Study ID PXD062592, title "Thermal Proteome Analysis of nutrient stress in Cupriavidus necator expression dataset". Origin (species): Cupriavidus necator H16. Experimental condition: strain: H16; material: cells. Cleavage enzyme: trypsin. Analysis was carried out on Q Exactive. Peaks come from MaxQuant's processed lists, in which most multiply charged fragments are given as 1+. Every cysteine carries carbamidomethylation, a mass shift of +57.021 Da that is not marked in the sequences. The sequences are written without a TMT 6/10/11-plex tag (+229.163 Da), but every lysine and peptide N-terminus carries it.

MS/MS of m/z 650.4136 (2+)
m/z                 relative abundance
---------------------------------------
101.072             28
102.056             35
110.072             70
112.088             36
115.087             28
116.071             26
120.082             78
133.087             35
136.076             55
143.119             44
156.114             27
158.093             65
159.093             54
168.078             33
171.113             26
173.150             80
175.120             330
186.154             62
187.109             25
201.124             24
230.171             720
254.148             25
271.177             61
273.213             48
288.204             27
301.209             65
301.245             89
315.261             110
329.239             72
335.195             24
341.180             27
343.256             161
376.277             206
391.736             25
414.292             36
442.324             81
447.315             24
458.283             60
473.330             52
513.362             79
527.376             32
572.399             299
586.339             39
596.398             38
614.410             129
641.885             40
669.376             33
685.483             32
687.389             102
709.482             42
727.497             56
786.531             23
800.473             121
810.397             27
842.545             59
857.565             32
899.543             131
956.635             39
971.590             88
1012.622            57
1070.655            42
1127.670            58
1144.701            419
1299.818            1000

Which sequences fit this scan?
VEQTIVILR (confidence 99%)

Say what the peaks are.
101.072 imm. Q; 102.056 imm. E; 112.088 imm. R-17; 158.093 y1-17; 175.120 y1; 230.171 intact tag; 271.177 y2-17; 288.204 y2; 301.245 a1; 329.239 b1; 458.283 b2; 586.339 b3; 669.376 b4-18; 687.389 b4; 800.473 b5; 842.545 y7; 899.543 b6; 971.590 y8; 1012.622 b7; 1299.818 p

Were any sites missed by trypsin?
None.

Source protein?
ATP-dependent Clp protease ATP-binding subunit (clpC2, Q0K1F3), residues 431 to 439.

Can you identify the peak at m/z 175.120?
The signal at m/z 175.120 corresponds to y1, namely the last residue (R), charge 1+.

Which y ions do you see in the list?
y1, y2, y7 and y8.